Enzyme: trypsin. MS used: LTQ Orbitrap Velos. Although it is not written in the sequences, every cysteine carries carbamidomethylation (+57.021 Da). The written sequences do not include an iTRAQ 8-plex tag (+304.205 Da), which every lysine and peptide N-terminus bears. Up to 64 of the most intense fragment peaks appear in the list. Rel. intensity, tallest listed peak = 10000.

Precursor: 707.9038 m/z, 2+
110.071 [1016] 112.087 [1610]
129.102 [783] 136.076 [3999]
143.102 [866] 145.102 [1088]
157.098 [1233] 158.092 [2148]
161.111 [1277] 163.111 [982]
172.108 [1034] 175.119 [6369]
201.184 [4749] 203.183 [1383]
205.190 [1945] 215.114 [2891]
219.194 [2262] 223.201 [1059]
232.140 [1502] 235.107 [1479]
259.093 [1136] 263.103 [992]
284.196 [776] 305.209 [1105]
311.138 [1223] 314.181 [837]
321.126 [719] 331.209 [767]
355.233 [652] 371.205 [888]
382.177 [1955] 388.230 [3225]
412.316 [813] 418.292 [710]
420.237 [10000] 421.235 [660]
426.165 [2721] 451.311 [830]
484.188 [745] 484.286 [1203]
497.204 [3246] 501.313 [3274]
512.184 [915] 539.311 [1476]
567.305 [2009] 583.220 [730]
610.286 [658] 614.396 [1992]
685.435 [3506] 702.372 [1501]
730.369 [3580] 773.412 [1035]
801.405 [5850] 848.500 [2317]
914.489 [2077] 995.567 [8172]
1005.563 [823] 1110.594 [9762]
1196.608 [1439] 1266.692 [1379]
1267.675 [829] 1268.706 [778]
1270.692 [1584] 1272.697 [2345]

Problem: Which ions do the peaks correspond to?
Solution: 175.12 (y1 +R), 232.14 (y2 +G), 331.21 (y3 +V), 388.23 (y4 +G), 501.31 (y5 +L), 614.40 (y6 +I), 685.44 (y7 +A), 848.50 (y8 +Y), 995.57 (y9 +F), 420.24 (b1 +D), 567.31 (b2 +F), 730.37 (b3 +Y), 801.41 (b4 +A), 914.49 (b5 +I), 158.09 (y1-17), 215.11 (y2-17), 314.18 (y3-17), 371.21 (y4-17), 484.29 (y5-17), 539.31 (a2), 702.37 (a3), 773.41 (a4), 129.10 (int. GV-28), 157.10 (int. GV), 235.11 (int. YA), 284.20 (int. ILG), 311.14 (int. FY), 355.23 (int. AILG), 382.18 (int. FYA), 112.09 (R-17 immonium), 136.08 (Y immonium)

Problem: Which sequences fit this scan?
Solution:
- DFYAILGVGR, 99%

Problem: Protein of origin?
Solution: Molecular chaperone DnaJ (PTTT1_LOCUS7424, A0A8J9S3G5), residues 72 to 81.

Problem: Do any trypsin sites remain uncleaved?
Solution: Missed cleavages: none.

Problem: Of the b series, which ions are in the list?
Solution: b1, b2, b3, b4 and b5.

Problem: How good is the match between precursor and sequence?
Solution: A theoretical m/z of 707.9034 puts the error at +0.5 ppm.